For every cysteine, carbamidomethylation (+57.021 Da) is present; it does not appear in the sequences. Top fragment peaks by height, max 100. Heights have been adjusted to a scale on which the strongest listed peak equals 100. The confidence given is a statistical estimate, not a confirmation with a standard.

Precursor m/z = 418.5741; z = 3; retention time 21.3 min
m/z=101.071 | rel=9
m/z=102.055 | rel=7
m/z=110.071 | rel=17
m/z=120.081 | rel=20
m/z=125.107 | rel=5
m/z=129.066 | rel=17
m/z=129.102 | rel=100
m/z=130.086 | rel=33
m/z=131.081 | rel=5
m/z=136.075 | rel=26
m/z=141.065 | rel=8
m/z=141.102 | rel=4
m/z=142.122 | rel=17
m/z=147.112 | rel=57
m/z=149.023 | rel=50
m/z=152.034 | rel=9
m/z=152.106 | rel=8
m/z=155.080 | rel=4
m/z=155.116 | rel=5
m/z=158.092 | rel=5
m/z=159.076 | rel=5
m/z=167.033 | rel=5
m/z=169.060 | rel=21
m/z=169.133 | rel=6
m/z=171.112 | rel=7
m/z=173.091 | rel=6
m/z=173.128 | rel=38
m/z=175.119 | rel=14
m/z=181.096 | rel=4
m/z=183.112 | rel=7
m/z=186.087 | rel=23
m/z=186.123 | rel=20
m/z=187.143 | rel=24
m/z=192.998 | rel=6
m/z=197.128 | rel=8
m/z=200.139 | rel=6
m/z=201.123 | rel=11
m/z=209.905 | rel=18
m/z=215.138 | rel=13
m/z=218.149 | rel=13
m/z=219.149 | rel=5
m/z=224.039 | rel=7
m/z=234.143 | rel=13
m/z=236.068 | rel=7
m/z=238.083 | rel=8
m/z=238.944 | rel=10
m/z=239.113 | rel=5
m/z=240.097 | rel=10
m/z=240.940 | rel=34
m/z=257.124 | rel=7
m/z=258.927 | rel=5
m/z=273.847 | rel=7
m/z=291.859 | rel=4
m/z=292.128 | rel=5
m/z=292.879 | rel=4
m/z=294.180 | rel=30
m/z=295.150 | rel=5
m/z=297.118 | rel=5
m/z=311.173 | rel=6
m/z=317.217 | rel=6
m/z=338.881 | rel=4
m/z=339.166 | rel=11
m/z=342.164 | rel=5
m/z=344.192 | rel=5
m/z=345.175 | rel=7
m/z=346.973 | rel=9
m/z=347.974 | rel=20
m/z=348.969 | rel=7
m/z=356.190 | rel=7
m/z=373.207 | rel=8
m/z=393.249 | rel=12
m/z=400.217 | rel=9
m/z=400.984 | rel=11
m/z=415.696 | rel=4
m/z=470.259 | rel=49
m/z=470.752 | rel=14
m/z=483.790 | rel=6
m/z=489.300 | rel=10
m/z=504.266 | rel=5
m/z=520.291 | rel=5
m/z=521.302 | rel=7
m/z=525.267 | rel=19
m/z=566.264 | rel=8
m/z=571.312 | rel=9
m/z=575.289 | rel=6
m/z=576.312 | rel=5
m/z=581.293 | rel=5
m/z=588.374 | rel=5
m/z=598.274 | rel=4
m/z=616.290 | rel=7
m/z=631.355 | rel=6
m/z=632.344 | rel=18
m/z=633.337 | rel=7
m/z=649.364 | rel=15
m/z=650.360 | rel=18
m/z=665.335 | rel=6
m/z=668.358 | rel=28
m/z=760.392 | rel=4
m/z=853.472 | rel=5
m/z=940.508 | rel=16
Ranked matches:
* LTVSGKPTPPEK (very high, 99%)
Modifications: none
Chemical formula: C56H96N14O18
Calculated mass: 1252.7027 Da
Error: -1.8 ppm
Share of listed intensity explained: 31%
Backbone bonds with an ion: 8 of 11
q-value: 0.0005
Precursor neutral mass: 1252.700 Da
Identified fragments: 102.055 [imm. E]; 129.102 [y1-H2O+]; 130.086 [y1-NH3+]; 147.112 [y1+]; 187.143 [a2+]; 197.128 [b2-H2O+]; 215.138 [b2+]; 345.175 [internal TVSG]; 373.207 [y3+]; 470.259 [y4+]; 470.752 [y9++]; 520.291 [y10++]; 571.312 [y5+]; 668.358 [y6+]; 853.472 [y8+]; 940.508 [y9+]

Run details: The enzyme used for digestion was trypsin. MS instrument: Q Exactive HF-X.